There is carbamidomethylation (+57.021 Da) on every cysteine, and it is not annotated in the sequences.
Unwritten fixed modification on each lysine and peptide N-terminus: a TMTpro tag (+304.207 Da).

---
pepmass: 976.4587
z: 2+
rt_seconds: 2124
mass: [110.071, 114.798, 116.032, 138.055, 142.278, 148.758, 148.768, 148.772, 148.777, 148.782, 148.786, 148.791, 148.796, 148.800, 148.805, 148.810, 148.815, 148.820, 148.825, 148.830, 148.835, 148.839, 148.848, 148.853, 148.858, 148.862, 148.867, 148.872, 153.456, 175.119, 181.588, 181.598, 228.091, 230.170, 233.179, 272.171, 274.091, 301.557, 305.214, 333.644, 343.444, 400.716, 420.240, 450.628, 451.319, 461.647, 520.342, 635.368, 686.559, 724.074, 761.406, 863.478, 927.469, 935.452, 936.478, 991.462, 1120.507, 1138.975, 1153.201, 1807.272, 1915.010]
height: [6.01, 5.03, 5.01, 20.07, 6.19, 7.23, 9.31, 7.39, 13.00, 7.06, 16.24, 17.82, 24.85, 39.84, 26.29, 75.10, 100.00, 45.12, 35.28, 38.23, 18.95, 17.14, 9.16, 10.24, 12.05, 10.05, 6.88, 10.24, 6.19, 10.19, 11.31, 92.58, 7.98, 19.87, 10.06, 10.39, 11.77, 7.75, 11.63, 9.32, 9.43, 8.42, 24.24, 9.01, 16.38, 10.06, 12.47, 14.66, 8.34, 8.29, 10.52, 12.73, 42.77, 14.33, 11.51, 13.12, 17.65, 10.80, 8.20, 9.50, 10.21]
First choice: DNLNDDEVDS(ph)K, probability 99%
Mods: phosphorylation on S10 | Elemental formula: C65[13C]14H129N16[15N]4O34P | Precursor error: -2.1 ppm | Bond coverage: 5 of 10 | Protein match: Tyrosine-protein kinase Lyn (Lyn, P25911) | Residues: 10-20 | Organism: Mus musculus
Identified fragments: 305.21 (intact tag), 420.24 (b1), 451.32 (y1), 520.34 (y2-H3PO4), 635.37 (y3-H3PO4), 761.41 (b4), 863.48 (y5-H3PO4), 927.47 (prec-H3PO4(2+)), 991.46 (b6), 1120.51 (b7)

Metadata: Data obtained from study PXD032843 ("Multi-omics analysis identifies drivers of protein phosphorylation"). The specimen is from Mus musculus. The study asks which genetic factors drive protein phosphorylation across genetically diverse mice. Heart, kidney and liver from one male and one female mouse of each of 58 Collaborative Cross strains were profiled for proteins, phosphopeptides and transcripts. Phosphorylation QTL were mapped and mediation analysis identified kinases and other regulators. Each run is a TMT multiplex of many mice. Recorded for this sample: strain: Collaborative Cross strains (mixed in multiplex); material: heart; treatment: fasted 6 hours; extract: Fe-NTA phosphopeptide enrichment; multiplexed samples: male and female mice of 58 Collaborative Cross strains plus pooled reference. The sample was digested using trypsin. The spectra were recorded with HCD fragmentation.